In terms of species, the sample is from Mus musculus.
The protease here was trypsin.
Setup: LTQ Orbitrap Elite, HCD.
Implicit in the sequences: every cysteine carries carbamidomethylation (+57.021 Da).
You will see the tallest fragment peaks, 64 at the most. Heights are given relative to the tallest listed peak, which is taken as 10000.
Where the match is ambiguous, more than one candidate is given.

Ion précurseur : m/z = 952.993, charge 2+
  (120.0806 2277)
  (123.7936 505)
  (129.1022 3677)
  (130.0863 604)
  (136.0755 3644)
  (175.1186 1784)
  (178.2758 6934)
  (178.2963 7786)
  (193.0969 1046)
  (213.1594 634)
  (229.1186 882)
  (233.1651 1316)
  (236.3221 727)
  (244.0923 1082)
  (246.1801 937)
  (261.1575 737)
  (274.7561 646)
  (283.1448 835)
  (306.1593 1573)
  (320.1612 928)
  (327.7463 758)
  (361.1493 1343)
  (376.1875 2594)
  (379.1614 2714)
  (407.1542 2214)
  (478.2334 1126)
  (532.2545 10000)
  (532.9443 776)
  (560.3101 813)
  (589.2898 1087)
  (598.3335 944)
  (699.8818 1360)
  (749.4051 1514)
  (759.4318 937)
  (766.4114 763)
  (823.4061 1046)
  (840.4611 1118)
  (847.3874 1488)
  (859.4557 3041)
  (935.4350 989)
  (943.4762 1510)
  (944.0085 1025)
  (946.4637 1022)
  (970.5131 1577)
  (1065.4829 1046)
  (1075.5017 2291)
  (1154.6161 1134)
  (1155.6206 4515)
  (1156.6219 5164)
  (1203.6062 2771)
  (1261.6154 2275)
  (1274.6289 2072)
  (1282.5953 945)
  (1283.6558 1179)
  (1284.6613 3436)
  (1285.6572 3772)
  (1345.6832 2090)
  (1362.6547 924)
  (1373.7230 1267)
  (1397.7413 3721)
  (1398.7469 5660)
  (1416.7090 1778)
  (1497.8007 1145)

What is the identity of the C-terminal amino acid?
R, arginine.

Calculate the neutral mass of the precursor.
1903.971 Da, which is the difference m/z − 1.00728 multiplied by 2.

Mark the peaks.
175.1186 (y1), 306.1593 (y2), 532.2545 (y4), 847.3874 (y7), 946.4637 (y8), 1075.5017 (y9), 1203.6062 (y10), 1274.6289 (y11), 1345.6832 (y12), 1416.7090 (y13), 261.1575 (b2), 376.1875 (b3), 560.3101 (b5), 1373.7230 (b13), 233.1651 (a2), 120.0806 (immonium F)

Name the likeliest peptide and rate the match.
FIDIAAAKEVLSDPEMR
Est. probability: 99%
Looks chimeric with: ADGYVLEGKELEFYLR/2 at m/z 951.49, with 244.0923 (b3), 407.1542 (b4), 598.3335 (y4), 840.4611 (y6), 1154.6161 (y9), 1283.6558 (y10)